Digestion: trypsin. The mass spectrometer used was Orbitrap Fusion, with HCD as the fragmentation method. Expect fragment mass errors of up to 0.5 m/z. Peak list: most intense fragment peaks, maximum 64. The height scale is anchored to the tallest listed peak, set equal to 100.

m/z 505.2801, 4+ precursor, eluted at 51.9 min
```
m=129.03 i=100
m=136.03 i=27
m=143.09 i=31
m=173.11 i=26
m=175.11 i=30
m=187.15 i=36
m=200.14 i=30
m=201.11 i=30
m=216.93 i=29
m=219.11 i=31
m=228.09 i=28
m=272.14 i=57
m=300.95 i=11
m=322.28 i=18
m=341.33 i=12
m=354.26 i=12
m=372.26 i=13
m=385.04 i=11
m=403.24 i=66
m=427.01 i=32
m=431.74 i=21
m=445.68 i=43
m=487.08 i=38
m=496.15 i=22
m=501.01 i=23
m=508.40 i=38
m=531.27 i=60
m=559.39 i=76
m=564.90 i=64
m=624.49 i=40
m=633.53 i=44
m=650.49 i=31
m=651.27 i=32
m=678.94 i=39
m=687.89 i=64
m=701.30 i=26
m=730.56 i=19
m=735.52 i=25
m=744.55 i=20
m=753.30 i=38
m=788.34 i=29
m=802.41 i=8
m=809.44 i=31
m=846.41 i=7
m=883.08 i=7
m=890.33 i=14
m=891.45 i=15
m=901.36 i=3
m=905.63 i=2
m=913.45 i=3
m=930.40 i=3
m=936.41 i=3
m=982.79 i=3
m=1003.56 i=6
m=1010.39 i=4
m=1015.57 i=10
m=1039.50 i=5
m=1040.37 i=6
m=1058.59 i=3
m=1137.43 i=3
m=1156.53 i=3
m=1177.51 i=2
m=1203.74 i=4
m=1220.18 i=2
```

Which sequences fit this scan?
[Gln->pyro-Glu]-QIDRGVTHLNISGLKMPR
Chance of being right: 99%

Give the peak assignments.
y1+ = 175.11 | y2+ = 272.14 | y3+ = 403.24 | b8++ = 445.68 | b4+ = 496.15 | precursor-H2O++++ = 501.01 | y9++ = 508.40 | y4+ = 531.27 | b10++ = 559.39 | y10++ = 564.90 | y11++ = 633.53 | b12-H2O++ = 650.49 | b13-H2O++ = 678.94 | b13++ = 687.89 | y6+ = 701.30 | b14-H2O++ = 735.52 | b14++ = 744.55 | b7+ = 753.30 | y7+ = 788.34 | b8+ = 890.33 | y8+ = 901.36 | b17-H2O++ = 913.45 | b9+ = 1003.56 | y9+ = 1015.57

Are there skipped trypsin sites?
2 left uncut: after R4 and K15.

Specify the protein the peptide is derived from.
Prolow-density lipoprotein receptor-related protein 1 (Lrp1, Q91ZX7), residues 3945 to 3962.